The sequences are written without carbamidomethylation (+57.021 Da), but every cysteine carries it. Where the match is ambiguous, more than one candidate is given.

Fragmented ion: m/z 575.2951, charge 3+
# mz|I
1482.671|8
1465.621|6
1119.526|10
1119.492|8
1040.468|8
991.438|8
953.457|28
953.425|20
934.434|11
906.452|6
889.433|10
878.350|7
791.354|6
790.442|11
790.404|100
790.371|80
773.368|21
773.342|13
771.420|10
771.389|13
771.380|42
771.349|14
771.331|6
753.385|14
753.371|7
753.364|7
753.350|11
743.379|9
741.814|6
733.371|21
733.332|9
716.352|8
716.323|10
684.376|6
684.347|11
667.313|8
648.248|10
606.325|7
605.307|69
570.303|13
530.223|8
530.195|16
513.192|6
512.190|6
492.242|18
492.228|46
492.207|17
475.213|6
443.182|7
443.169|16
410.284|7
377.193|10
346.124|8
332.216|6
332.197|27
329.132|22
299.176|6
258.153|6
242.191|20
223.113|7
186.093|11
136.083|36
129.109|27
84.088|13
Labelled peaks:
* 332.216 = y3 +GKK
* 492.242 = y4 +C
* 733.371 = y6 +QL
* 790.442 = y7 +G
* 953.457 = y8 +Y
* 1482.671 = y13
* 741.814 = y13++
* 242.191 = b2 +KL
* 410.284 = b4 +PA
* 570.303 = b5 +C
* 684.347 = b6 +N
* 771.380 = b7 +S
* 934.434 = b8 +Y
* 991.438 = b9 +G
* 1119.526 = b10 +Q
* 475.213 = y4-NH3
* 716.352 = y6-NH3
* 773.368 = y7-NH3
* 1465.621 = y13-NH3
* 733.332 = y13-NH3++
* 667.313 = b6-NH3
* 753.371 = b7-H2O
* 377.193 = b7-H2O++
* 716.323 = b13-H2O++
* 743.379 = a7
* 906.452 = a8
* 443.169 = PACN internal
* 530.195 = PACNS internal
Best match: KLPACNSYGQLCGKK (confidence 99%)
Modifications: only the fixed ones; Molecular formula: C73H122N22O22S2; Monoisotopic mass: 1722.8545 Da; Error: +5.2 ppm; Share of listed intensity explained: 34%; Backbone bonds with an ion: 10 of 14; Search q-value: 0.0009; Protein: Uncharacterized protein (FJT64_027093, A0A6A4WEC6); Precursor neutral mass: 1722.863 Da

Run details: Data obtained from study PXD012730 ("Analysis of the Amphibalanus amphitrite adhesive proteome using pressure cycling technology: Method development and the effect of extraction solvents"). The sample was prepared from Amphibalanus amphitrite. The study develops a pressure cycling technology workflow for extracting and digesting proteins from acorn barnacle adhesive (gummy glue) for proteomics. It compares several extraction solvents under pressure (100% or 30% hexafluoroisopropanol, 8 M urea, 60% methanol and combinations), each in triplicate. Protein cleavage by trypsin. MS used: TripleTOF 5600.